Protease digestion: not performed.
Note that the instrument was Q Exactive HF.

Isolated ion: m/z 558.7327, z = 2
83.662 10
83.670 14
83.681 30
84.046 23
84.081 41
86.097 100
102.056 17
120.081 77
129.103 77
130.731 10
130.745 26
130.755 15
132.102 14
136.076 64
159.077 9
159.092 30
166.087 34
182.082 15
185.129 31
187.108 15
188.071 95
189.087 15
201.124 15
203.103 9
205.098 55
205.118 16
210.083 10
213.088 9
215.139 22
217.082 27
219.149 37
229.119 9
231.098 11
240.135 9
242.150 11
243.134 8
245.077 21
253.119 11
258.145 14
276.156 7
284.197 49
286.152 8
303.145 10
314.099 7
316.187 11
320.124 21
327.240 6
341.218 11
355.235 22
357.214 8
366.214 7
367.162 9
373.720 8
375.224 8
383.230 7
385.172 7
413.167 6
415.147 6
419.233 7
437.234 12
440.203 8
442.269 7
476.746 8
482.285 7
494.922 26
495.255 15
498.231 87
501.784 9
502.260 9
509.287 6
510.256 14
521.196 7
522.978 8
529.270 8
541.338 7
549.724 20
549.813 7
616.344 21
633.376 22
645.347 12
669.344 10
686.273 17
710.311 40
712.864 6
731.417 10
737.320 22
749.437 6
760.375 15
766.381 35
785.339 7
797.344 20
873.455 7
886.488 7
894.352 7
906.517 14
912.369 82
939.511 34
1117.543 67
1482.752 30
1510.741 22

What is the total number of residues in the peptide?
9 residues in total.

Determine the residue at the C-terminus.
That is tryptophan (W).

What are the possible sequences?
REPDPDSDW (99%)

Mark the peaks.
498.231 -> b4; 912.369 -> b8; 205.098 -> y1; 710.311 -> b6; 159.092 -> imm(W); 84.046 -> imm(E-H2O); 320.124 -> y2; 797.344 -> b7; 549.724 -> precursor-H2O++; 102.056 -> imm(E); 286.152 -> b2; 894.352 -> b8-H2O

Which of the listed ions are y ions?
y1 and y2.

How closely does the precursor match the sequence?
The calculated m/z equals 558.7333; accordingly, the error equals -1.0 ppm.